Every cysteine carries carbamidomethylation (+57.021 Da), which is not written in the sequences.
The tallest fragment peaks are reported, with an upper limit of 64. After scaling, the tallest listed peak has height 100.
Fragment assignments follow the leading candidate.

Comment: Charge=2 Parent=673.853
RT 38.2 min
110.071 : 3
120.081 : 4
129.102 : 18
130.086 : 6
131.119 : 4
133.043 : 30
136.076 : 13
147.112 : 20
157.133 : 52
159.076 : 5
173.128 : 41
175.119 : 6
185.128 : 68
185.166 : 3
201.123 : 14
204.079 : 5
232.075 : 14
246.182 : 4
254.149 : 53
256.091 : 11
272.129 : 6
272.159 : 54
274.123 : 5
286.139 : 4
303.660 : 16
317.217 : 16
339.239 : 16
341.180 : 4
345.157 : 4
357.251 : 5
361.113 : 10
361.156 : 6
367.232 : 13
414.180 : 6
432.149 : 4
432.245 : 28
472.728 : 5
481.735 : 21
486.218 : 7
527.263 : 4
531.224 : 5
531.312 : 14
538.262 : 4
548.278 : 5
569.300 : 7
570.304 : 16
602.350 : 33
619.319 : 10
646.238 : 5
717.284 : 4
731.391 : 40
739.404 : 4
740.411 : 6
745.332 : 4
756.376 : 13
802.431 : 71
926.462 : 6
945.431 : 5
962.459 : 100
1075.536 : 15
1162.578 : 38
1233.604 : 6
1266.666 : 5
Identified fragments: y1 (147.112) | y2 (246.182) | y3 (317.217) | y4 (432.245) | y5 (531.312) | y6 (602.350) | y7 (731.391) | y8 (802.431) | y9 (962.459) | y9²⁺ (481.735) | y10 (1075.536) | y11 (1162.578) | y12 (1233.604) | b2 (185.128) | b3 (272.159) | y1-H2O (129.102) | y1-NH3 (130.086) | y9-NH3 (945.431) | y9-H2O²⁺ (472.728) | b3-H2O (254.149) | b4-H2O (367.232) | b5-H2O (527.263) | a2 (157.133) | internal AS (159.076) | internal SL-CO (173.128) | internal SL (201.123) | internal CA-CO (204.079) | internal CA (232.075) | internal LC (274.123) | internal AVD (286.139) | internal LCA (345.157) | imm. C(cam) (133.043)
Leading candidate: LASLCAEAVDAVK
Assignment confidence: 99%
Modifications: only the fixed ones
Molecular formula: C57H99N15O20S
Calculated monoisotopic mass: 1345.6912 Da
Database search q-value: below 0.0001
Precursor neutral mass: 1345.691 Da

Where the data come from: The sample analysed here came from Burkholderia sp. H5.7(2011). Proteolysis: trypsin. The data come from Q Exactive.